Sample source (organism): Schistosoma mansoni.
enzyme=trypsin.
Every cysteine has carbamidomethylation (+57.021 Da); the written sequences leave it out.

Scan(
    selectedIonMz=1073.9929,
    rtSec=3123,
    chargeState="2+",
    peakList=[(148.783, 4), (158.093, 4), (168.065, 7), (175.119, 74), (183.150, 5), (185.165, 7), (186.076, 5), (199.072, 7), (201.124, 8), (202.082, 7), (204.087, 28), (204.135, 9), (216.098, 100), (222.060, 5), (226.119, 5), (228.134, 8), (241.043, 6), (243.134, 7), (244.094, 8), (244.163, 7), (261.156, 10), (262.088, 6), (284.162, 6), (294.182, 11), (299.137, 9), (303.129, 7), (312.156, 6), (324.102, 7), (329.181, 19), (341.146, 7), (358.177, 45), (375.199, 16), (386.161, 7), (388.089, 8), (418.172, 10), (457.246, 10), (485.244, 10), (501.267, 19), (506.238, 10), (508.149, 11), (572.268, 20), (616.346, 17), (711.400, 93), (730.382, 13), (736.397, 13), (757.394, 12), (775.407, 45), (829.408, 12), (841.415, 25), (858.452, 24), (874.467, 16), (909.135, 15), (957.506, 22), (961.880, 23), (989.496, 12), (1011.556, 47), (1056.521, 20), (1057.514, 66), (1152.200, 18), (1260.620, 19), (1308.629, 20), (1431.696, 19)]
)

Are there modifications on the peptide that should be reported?
No, nothing to report.

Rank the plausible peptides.
SQIENGSGNSSEVQNLQNNK
Certainty: probable, 90%
Not ruled out: n/a

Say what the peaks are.
199.072 = b2-NH3 | 202.082 = int(GSG) | 216.098 = b2 | 261.156 = y2 | 312.156 = b3-NH3 | 329.181 = b3 | 358.177 = y3-NH3 | 375.199 = y3 | 485.244 = y4-H2O | 572.268 = b5 | 616.346 = y5 | 730.382 = y6 | 841.415 = y7-NH3 | 858.452 = y7 | 957.506 = y8 | 1260.620 = y11 | 1431.696 = y13

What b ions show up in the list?
b2, b3 and b5.

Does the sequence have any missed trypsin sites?
Count: 0.

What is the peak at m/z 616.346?
The peak at m/z 616.346 belongs to y5, i.e. the last 5 residues (LQNNK), charge 1+.

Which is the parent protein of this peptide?
Putative rab6-interacting protein 2 (ERC protein 1) (A0A3Q0KGI4), residues 476 to 495; it is shared, with other genes numbering 1.